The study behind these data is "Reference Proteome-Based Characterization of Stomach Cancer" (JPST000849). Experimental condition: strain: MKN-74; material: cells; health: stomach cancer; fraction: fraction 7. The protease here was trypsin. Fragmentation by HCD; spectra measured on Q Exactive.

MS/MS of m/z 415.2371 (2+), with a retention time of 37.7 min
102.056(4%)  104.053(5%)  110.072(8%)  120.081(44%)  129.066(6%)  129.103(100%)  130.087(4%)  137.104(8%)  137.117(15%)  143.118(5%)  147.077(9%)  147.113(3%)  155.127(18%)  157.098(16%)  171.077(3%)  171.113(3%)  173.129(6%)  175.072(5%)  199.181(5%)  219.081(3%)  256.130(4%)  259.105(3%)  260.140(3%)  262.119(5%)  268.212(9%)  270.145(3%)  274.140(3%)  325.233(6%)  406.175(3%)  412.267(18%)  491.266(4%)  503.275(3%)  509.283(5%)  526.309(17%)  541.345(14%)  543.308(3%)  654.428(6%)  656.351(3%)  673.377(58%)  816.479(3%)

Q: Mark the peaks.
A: 129.103 a2, 673.377 y6, 120.081 immonium F, 155.127 y1, 412.267 y4, 526.309 y5, 157.098 b2, 137.117 y1-H2O, 268.212 y2, 325.233 y3, 509.283 y5-NH3, 143.118 internal-GL-CO, 262.119 internal-FN, 656.351 y6-NH3, 259.105 internal-NSG, 406.175 internal-FNSG, 171.113 internal-GL

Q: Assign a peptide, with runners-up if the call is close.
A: GVFNSGLK[+8.0142]
Chance of being right: 99%
Alternative assignments: nothing close

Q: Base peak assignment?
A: The ion at m/z 129.103 is a2, corresponding to the first 2 residues (GV), charge 1+, minus CO.

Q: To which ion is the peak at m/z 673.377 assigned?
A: The ion y6 gives the peak at m/z 673.377; it corresponds to the last 6 residues (FNSGLK), charge 1+.

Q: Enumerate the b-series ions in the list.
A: b2.